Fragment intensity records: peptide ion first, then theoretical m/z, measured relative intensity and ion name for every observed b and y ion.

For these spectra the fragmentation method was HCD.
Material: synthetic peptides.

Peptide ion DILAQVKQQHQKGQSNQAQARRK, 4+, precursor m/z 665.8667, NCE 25
229.1183(43.9) [b2] 342.2024(32.1) [b3] 413.2395(13.9) [b4]
500.6098(3.8) [y13^3+] 541.2980(5.2) [b5] 546.2961(9.1) [y14^3+]
581.3224(12.3) [b10^2+] 622.3344(24.5) [y11^2+] 631.6685(12.9) [y16^3+]
640.3665(7.6) [b6] 645.3517(10.2) [b11^2+] 674.3668(46.6) [y17^3+]
686.3818(23.2) [y12^2+] 707.3896(44.7) [y18^3+] 709.3992(9.4) [b12^2+]
750.0759(53.9) [y19^3+] 750.4111(80.1) [y13^2+] 773.7549(100.0) [y20^3+]
811.4496(81.2) [y21^3+] 818.9406(4.2) [y14^2+] 845.4552(4.3) [b15^2+]
882.9698(6.0) [y15^2+] 946.9991(4.1) [y16^2+]

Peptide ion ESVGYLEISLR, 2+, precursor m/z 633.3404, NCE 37
175.1190(20.3) [y1] 217.0819(16.3) [b2] 288.2030(5.7) [y2]
316.1503(1.0) [b3] 373.1718(2.7) [b4] 375.2350(21.3) [y3]
447.2582(0.3) [y7^2+] 488.3191(40.8) [y4] 536.2351(0.5) [b5]
617.3617(58.7) [y5] 730.4457(79.8) [y6] 893.5091(28.4) [y7]
950.5306(100.0) [y8] 1049.5990(14.8) [y9] 1136.6310(2.5) [y10]

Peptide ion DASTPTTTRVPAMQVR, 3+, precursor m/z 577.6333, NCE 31
175.1190(3.5) [y1] 187.0713(15.1) [b2] 274.1034(3.2) [b3]
375.1510(0.9) [b4] 579.8242(3.0) [y10^2+] 630.3481(10.2) [y11^2+]
678.8745(100.0) [y12^2+] 701.3763(5.6) [y6] 729.3983(13.6) [y13^2+]
772.9143(38.8) [y14^2+]

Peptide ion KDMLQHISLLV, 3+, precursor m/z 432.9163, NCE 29
118.0863(100.0) [y1] 231.1703(14.6) [y2] 377.1892(17.5) [b6^2+]
433.7313(23.1) [b7^2+] 477.2473(68.6) [b8^2+] 533.7893(40.7) [b9^2+]
590.3314(12.5) [b10^2+] 753.3712(17.3) [b6] 953.4873(9.7) [b8]

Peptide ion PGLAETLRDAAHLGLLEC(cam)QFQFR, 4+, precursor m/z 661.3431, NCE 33
155.0815(19.5) [b2] 175.1190(14.1) [y1] 268.1656(12.5) [b3]
322.1874(20.1) [y2] 339.2027(5.3) [b4] 411.5509(24.9) [b12^3+]
443.2054(8.7) [y6^2+] 449.2456(8.8) [b13^3+] 450.2459(26.0) [y3]
468.2453(100.0) [b5] 468.2528(100.0) [b14^3+] 477.2562(3.1) [b9^2+]
505.9474(54.2) [b15^3+] 512.7747(5.7) [b10^2+] 540.2768(3.6) [y13^3+]
543.6422(16.3) [b16^3+] 548.2933(24.8) [b11^2+] 569.2930(4.9) [b6]
586.6563(22.3) [b17^3+] 597.3143(44.3) [y4] 616.8228(39.7) [b12^2+]
639.9999(6.3) [b18^3+] 673.3647(10.7) [b13^2+] 701.8755(52.7) [b14^2+]
725.3729(27.7) [y5] 758.4175(28.1) [b15^2+] 792.4023(7.9) [y20^3+]
814.9596(12.3) [b16^2+] 830.0970(4.0) [y21^3+] 849.1042(29.4) [y22^3+]
879.4809(16.9) [b17^2+] 885.4036(47.8) [y6] 959.4962(8.8) [b18^2+]
1014.4462(57.2) [y7] 1024.5422(6.9) [b10] 1095.5793(17.5) [b11]
1127.5303(27.5) [y8] 1240.6143(6.1) [y9] 1297.6357(20.7) [y10]

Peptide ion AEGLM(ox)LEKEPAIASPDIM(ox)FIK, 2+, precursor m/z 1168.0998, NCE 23
518.2279(14.2) [b5] 631.3120(12.3) [b6] 667.3848(42.4) [y5]
760.3546(13.9) [b7] 879.4645(38.4) [y7] 966.4965(17.8) [y8]
1017.4921(100.0) [b9] 1037.5336(38.0) [y9] 1068.0599(19.9) [y19^2+]
1095.0471(20.7) [b20^2+] 1114.5449(39.5) [b10] 1298.6660(26.8) [b12]
1318.7075(73.9) [y12] 1369.7031(21.6) [b13] 1447.7501(23.7) [y13]
1456.7352(23.9) [b14] 1575.8451(23.2) [y14] 1668.8149(24.4) [b16]
1704.8877(22.1) [y15]

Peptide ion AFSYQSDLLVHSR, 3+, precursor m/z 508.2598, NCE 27
175.1190(6.3) [y1] 219.1128(33.0) [b2] 262.1510(9.7) [y2]
362.7269(6.1) [y6^2+] 399.2099(34.8) [y3] 463.7563(11.6) [y8^2+]
498.2783(30.8) [y4] 527.7856(34.6) [y9^2+] 609.3173(28.3) [y10^2+]
611.3624(16.9) [y5] 652.8333(100.0) [y11^2+] 724.4464(16.2) [y6]
839.4734(12.5) [y7] 926.5054(38.3) [y8] 1054.5640(9.3) [y9]

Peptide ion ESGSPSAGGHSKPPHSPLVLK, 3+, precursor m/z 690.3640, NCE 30
147.1128(20.3) [y1] 217.0819(78.5) [b2] 260.1969(15.0) [y2]
359.2653(3.7) [y3] 361.1354(7.6) [b4] 397.2502(5.8) [y7^2+]
494.3029(38.7) [y9^2+] 541.7467(4.0) [b12^2+] 558.3504(4.0) [y10^2+]
569.4021(11.6) [y5] 601.8664(6.3) [y11^2+] 656.4341(6.9) [y6]
670.3959(8.7) [y12^2+] 698.9066(7.8) [y13^2+] 727.4174(38.3) [y14^2+]
762.9359(14.7) [y15^2+] 806.4519(15.7) [y16^2+] 854.9783(50.6) [y17^2+]
890.5458(8.0) [y8] 905.4476(10.2) [b19^2+] 927.0051(100.0) [y19^2+]
987.5986(36.6) [y9] 1082.4861(8.4) [b12]

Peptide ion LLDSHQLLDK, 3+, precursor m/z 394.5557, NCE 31
147.1128(55.8) [y1] 227.1754(11.4) [b2] 262.1397(51.8) [y2]
342.2024(4.1) [b3] 347.6796(3.6) [b6^2+] 375.2238(22.2) [y3]
377.2163(56.2) [y6^2+] 420.7323(66.3) [y7^2+] 478.2458(100.0) [y8^2+]
488.3079(21.3) [y4] 534.7878(64.9) [y9^2+] 616.3665(32.4) [y5]
694.3519(29.6) [b6] 753.4254(13.9) [y6] 807.4359(7.1) [b7]
840.4574(19.0) [y7] 955.4843(17.7) [y8]

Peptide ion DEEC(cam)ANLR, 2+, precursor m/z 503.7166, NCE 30
175.1190(14.9) [y1] 245.0768(66.5) [b2] 288.2030(13.1) [y2]
317.1605(6.2) [y5^2+] 374.1194(11.9) [b3] 381.6818(1.7) [y6^2+]
402.2459(29.3) [y3] 446.2031(0.3) [y7^2+] 473.2831(55.7) [y4]
534.1500(1.8) [b4] 605.1872(0.6) [b5] 633.3137(92.7) [y5]
762.3563(100.0) [y6] 891.3989(0.5) [y7]

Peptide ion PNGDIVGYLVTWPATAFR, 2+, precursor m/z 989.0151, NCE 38
175.1190(26.4) [y1] 212.1030(26.8) [b2] 269.1244(15.5) [b3]
322.1874(1.7) [y2] 384.1514(100.0) [b4] 393.2245(5.6) [y3]
494.2722(2.6) [y4] 497.2354(18.0) [b5] 565.3093(2.0) [y5]
596.3038(2.6) [b6] 662.3621(40.2) [y6] 816.3887(2.2) [b8]
848.4413(19.1) [y7] 929.4727(1.9) [b9] 949.4890(28.8) [y8]
1048.5575(24.4) [y9] 1161.6415(25.6) [y10] 1324.7048(12.0) [y11]
1381.7263(42.0) [y12] 1480.7947(21.4) [y13] 1593.8788(2.4) [y14]